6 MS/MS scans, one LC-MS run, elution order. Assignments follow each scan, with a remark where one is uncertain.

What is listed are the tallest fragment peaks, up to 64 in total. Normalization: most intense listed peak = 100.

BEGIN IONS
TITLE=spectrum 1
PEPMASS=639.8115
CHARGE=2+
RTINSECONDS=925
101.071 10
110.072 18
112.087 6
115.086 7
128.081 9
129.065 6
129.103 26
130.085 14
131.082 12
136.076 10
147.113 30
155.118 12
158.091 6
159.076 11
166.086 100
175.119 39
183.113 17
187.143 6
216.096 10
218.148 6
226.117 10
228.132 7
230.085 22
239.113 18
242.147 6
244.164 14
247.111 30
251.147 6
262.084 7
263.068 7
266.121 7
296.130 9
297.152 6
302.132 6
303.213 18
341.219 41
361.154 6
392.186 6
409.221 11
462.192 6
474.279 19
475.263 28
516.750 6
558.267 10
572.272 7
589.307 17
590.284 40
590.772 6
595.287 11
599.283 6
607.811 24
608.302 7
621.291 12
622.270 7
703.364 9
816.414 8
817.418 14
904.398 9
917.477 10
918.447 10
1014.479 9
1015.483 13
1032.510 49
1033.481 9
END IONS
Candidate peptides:
  VM[Oxidation]NTNIDGN[Deamidated]RK | 80%
  VM[Oxidation]NTN[Deamidated]IDGNRK | 10%
These differ only in where the modification sits.
Fragment matches, assuming the first: imm R-NH3 112.087; y1-H2O 129.103; y1-NH3 130.085; y1 147.113; b2-CH4SO 183.113; b2 247.111; y2 303.213; b3 361.154; y4 475.263; y9^2 516.750; y5-H2O 572.272; y5 590.284; parent-CH4SO^2 607.811; y6 703.364; y7 817.418; y8 918.447; y9-H2O 1014.479; y9-NH3 1015.483; y9 1032.510

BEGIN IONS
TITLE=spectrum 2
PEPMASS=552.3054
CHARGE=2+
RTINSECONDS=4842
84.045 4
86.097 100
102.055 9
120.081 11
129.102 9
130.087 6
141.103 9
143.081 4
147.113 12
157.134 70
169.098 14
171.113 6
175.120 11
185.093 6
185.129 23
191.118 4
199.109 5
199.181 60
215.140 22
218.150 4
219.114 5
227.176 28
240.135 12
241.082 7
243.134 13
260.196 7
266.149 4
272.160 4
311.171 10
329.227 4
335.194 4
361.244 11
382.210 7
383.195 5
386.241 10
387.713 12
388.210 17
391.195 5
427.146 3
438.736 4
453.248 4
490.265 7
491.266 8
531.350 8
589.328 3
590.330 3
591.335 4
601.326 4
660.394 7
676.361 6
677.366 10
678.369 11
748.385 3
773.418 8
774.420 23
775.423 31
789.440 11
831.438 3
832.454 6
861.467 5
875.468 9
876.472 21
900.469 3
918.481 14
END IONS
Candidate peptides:
  ALEEEGLTLK at M+1 | 99%
Fragment matches: imm E-H2O 84.045; imm L/I 86.097; imm E 102.055; y1-H2O 129.102; y1-NH3 130.087; y1 147.113; a2 157.134; b2 185.129; y2 260.196; internal GLT 272.160; y3 361.244; y5 531.350; y6 660.394; y7 789.440; y8-H2O 900.469; y8 918.481

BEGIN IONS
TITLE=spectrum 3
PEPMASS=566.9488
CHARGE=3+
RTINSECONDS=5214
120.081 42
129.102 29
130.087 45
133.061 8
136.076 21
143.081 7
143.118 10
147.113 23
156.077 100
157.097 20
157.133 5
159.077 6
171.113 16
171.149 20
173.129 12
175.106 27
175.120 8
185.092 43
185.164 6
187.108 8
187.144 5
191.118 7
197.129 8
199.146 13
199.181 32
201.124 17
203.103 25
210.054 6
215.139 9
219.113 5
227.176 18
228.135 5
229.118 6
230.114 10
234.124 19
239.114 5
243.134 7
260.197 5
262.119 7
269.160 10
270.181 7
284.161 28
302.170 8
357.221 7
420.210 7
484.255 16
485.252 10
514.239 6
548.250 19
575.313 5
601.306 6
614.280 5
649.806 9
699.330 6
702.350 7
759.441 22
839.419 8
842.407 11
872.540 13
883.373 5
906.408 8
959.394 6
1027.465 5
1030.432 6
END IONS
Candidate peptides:
  TTVVAAEGMHTGQFIH | 99%
Fragment matches: imm F 120.081; y1 156.077; a2 175.106; b2-H2O 185.092; b2 203.103; y2 269.160; internal VVA 270.181; b3-H2O 284.161; b3 302.170; y7^2 420.210; y9^2 514.239; y5 601.306; y11^2 614.280; y12^2 649.806; y13^2 699.330; y6 702.350; y7 839.419; b9-H2O 842.407; y9 1027.465

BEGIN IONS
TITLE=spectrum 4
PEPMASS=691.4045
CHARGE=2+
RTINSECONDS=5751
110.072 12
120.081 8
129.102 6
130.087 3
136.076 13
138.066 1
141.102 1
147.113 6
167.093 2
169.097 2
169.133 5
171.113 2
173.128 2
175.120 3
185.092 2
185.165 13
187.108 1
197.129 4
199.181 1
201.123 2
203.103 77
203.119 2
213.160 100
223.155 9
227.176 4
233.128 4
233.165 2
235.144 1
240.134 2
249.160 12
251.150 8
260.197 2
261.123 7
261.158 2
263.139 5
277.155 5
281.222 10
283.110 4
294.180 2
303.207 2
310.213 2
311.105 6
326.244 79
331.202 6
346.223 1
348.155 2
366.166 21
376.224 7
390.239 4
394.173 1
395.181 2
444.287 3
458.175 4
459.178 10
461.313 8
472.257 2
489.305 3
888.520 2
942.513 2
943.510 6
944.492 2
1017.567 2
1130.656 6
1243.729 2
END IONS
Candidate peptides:
  HLIELRPVEFK at M+1 | 80%
  another sequence or form | 20%
Fragment matches: imm H 110.072; imm F 120.081; y1-H2O 129.102; y1-NH3 130.087; y1 147.113; a2 223.155; b2 251.150; y2-NH3 277.155; y2 294.180; b3-H2O 346.223; y7 888.520; y8 1017.567; y9 1130.656; y10 1243.729

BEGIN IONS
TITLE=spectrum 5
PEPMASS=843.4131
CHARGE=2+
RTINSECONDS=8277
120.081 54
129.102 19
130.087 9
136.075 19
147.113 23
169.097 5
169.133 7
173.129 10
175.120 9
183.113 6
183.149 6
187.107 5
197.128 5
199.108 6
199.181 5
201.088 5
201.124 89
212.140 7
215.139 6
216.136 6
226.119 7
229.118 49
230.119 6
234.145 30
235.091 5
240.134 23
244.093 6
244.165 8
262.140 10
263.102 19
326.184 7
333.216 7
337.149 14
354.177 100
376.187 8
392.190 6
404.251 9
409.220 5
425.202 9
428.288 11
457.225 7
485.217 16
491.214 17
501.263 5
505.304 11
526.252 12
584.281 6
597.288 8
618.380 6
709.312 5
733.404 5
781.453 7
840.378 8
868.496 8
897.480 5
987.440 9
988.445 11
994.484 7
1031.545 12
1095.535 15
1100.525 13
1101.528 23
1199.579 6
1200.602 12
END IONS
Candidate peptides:
  DIFDVTNM[Oxidation]DLTAVSK at M+1 | 99%
Fragment matches: imm F 120.081; y1-H2O 129.102; y1-NH3 130.087; y1 147.113; a2 201.124; y2-H2O 216.136; b2 229.118; y2 234.145; y3 333.216; b3 376.187; y4 404.251; b4 491.214; y6 618.380; y7 733.404; y9 994.484; y10 1095.535

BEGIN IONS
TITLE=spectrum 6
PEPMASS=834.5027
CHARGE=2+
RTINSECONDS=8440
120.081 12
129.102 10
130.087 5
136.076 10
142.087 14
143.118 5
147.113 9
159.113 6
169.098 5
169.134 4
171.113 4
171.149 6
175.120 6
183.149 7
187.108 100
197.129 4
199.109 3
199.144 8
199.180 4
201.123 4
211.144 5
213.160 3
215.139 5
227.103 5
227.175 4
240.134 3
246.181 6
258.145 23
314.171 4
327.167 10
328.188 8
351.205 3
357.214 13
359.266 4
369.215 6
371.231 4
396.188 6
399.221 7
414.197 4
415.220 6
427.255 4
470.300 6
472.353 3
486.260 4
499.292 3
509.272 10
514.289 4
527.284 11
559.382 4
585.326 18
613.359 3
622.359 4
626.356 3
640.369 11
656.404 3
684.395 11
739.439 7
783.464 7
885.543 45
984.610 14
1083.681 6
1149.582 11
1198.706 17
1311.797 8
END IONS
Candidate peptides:
  VAK[Carboxymethyl]IDVVPSAASLIVK | 75%
  another sequence or form | 25%
Fragment matches: y1-H2O 129.102; y1-NH3 130.087; a2 143.118; y1 147.113; b2 171.113; y2 246.181; internal DVV 314.171; internal PSAA 327.167; internal IDV 328.188; b3 357.214; y3 359.266; internal AK[Carboxymethyl]I 371.231; internal PSAAS 414.197; internal K[Carboxymethyl]ID 415.220; internal IDVV 427.255; b4 470.300; y4 472.353; internal AK[Carboxymethyl]ID 486.260; internal K[Carboxymethyl]IDV 514.289; internal PSAASL 527.284; y5 559.382; b5 585.326; y13^2 656.404; b6 684.395; b7 783.464; y9 885.543; y10 984.610; y11 1083.681; y12 1198.706; y13 1311.797

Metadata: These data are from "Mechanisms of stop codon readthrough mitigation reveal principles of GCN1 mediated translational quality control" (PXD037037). The study covers Caenorhabditis elegans and Homo sapiens. Protein digestion was performed with trypsin. The peptide ions were fragmented by HCD; the mass spectrometer was Q Exactive HF.